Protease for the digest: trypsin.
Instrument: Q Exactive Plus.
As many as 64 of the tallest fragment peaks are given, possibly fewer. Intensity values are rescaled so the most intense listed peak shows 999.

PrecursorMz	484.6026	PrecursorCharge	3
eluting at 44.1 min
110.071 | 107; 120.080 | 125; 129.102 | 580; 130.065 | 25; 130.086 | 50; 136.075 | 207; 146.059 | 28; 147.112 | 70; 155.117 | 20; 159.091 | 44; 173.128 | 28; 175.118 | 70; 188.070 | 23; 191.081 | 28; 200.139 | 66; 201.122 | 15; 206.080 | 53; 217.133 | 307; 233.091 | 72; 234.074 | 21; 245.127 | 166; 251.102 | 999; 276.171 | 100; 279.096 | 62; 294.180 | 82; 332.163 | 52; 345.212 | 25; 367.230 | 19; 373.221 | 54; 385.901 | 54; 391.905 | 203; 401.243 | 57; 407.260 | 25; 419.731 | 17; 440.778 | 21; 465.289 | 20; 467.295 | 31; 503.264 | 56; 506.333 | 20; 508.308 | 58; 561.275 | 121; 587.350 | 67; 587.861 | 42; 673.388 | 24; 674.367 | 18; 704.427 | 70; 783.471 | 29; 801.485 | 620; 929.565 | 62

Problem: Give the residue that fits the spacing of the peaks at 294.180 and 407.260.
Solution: They sit 113.080 apart, and that matches leucine or isoleucine (L/I) (residue mass 113.084).

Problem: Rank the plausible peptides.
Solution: DYPFKPPTVLFK
Posterior probability: 0.99

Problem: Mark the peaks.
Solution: 251.102 -> a2 | 801.485 -> y7 | 129.102 -> y1-H2O | 217.133 -> internal-PF-CO | 136.075 -> imm Y | 391.905 -> y10+++ | 245.127 -> internal-PF | 120.080 -> imm F | 294.180 -> y2 | 704.427 -> y6 | 147.112 -> y1 | 587.350 -> y10++ | 279.096 -> b2 | 929.565 -> y8 | 508.308 -> internal-PPTVL | 401.243 -> y7++ | 373.221 -> internal-PFK | 130.086 -> y1-NH3 | 783.471 -> y7-H2O | 173.128 -> internal-TV-CO | 407.260 -> y3 | 465.289 -> y8++ | 506.333 -> y4 | 201.122 -> internal-TV